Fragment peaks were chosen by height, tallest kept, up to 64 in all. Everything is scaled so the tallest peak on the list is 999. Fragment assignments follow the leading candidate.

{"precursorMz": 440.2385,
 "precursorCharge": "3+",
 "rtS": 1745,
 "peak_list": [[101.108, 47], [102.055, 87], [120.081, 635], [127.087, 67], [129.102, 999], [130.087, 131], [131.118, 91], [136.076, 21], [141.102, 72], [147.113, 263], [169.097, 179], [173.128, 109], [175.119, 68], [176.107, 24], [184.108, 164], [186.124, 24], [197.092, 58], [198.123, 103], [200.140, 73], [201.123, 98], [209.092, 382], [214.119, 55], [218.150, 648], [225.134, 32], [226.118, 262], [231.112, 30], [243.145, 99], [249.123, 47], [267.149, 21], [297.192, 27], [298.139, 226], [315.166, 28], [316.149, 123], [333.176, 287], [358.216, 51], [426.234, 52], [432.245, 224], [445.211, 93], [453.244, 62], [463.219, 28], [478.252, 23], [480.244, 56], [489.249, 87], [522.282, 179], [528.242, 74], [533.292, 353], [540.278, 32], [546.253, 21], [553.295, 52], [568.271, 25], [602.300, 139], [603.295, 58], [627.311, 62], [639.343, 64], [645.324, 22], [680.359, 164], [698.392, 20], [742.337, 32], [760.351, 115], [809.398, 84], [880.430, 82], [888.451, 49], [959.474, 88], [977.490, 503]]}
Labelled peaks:
* 147.113 = y1 +K
* 218.150 = y2 +A
* 333.176 = y3 +D
* 432.245 = y4 +V
* 533.292 = y5 +T
* 267.149 = y5^2
* 680.359 = y6 +F
* 809.398 = y7 +E
* 880.430 = y8 +A
* 977.490 = y9 +P
* 489.249 = y9^2
* 553.295 = y10^2 +K
* 214.119 = b2 +VN
* 639.343 = b6
* 129.102 = y1-H2O
* 130.087 = y1-NH3
* 200.140 = y2-H2O
* 201.123 = y2-NH3
* 315.166 = y3-H2O
* 316.149 = y3-NH3
* 959.474 = y9-H2O
* 480.244 = y9-H2O^2
* 197.092 = b2-NH3
* 186.124 = a2
* 141.102 = int(PA-CO)
* 169.097 = int(PA)
* 231.112 = int(FT-H2O)
* 243.145 = int(NK)
* 249.123 = int(FT)
* 297.192 = int(KPA)
* 298.139 = int(PAE)
* 426.234 = int(KPAE)
* 463.219 = int(FTVD)
* 546.253 = int(PAEFT)
* 645.324 = int(PAEFTV)
* 101.108 = imm(K)
* 102.055 = imm(E)
* 120.081 = imm(F)
Rank 1: VNKPAEFTVDAK
Estimated confidence: almost certain, 99%
Mods: none | Formula: C59H95N15O19 | Precursor error: +0.6 ppm | Bonds covered: 10 of 11 | Protein: Filamin-A (FLNA, P21333) | Taxon: Homo sapiens | Measured neutral mass: 1317.694 Da | Order not shown by the fragments: V1-N2

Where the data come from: This sample is of Homo sapiens origin. The fragments were produced by HCD.